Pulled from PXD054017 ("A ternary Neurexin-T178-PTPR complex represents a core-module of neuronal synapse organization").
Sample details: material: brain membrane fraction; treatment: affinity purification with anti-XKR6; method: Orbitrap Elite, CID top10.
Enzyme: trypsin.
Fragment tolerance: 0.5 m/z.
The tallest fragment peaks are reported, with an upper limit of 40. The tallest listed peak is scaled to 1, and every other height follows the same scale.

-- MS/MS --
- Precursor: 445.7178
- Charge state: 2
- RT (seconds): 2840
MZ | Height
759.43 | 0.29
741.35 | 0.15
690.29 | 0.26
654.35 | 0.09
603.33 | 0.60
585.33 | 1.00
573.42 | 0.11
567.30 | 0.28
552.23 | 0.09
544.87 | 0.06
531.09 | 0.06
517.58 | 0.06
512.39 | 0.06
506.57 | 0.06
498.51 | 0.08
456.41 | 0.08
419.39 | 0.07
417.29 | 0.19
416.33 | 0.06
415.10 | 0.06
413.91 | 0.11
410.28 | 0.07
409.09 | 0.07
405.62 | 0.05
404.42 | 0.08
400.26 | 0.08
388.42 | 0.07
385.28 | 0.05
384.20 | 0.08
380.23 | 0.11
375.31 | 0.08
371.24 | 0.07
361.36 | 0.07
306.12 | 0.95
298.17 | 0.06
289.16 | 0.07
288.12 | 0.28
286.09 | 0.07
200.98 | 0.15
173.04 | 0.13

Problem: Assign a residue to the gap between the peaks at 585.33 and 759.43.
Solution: For a gap of 174.10, the match is cysteine (C) with propionamide, with residue mass 174.05.

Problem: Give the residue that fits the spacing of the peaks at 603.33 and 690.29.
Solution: The residue mass of serine (S) is 87.03, which matches the gap of 86.96.

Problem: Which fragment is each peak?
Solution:
y2	306.12
y5	603.33
y6	690.29
b3	288.12
b6	585.33
b7	759.43
b6-H2O	567.30
b7-H2O	741.35
a2	173.04

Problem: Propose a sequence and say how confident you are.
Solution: SLSPAEC(pam)L (0.90)